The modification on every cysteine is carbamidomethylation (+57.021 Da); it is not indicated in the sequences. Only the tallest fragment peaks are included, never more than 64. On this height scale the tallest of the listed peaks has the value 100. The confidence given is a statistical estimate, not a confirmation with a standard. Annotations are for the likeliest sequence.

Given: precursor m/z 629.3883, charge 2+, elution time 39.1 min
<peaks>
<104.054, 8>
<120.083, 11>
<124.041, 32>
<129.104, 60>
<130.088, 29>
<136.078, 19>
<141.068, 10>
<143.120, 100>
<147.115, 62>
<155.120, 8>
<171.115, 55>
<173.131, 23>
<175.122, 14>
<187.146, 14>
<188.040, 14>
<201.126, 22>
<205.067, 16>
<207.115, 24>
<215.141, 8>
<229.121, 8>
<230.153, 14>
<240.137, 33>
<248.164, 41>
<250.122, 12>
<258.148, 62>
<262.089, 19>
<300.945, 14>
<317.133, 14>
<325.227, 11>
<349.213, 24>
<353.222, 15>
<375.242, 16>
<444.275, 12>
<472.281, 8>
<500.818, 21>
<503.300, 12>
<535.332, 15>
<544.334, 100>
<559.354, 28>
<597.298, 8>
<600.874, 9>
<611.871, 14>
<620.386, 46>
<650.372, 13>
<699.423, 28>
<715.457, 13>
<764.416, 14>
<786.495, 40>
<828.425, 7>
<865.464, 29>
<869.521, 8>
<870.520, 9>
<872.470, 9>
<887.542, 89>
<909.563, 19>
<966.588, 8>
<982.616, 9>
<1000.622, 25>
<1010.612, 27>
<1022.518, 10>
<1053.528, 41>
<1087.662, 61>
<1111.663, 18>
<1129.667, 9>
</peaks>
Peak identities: {"y1": 147.115, "y2": 248.164, "y3": 349.213, "y5": 559.354, "y6": 715.457, "y7": 786.495, "y8": 887.542, "y8++": 444.275, "y9": 1000.622, "y9++": 500.818, "y10": 1087.662, "y10++": 544.334, "y11++": 600.874, "b2": 171.115, "b3": 258.148, "b5": 472.281, "b7": 699.423, "b9": 909.563, "b10": 1010.612, "b11": 1111.663, "y1-H2O": 129.104, "y1-NH3": 130.088, "y8-NH3": 870.520, "y9-H2O": 982.616, "y10-H2O++": 535.332, "b3-H2O": 240.137, "b4-H2O": 353.222, "a2": 143.120, "a3": 230.153, "precursor-H2O++": 620.386, "LS-CO internal": 173.131, "LT-CO internal": 187.146, "LS internal": 201.126, "LT internal": 215.141}
Candidates, best first:
* GLSLTARPLTTK (confidence 99%)
Mods: none; Calculated mass: 1256.7452 Da; Precursor error: +13.4 ppm; Explained intensity: 73%; Bond coverage: 10 of 11; Source protein: Beta-ketoacyl-[acyl-carrier-protein] synthase III (fabH, A0A2R7ZZJ5); Location: 186-197; Observed mass: 1256.762 Da; Residues the ladder does not order: P8-L9

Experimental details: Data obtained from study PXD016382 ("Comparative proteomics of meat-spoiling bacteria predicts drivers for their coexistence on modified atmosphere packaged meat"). Proteolytic enzyme: trypsin. Acquired on Q Exactive HF-X with HCD.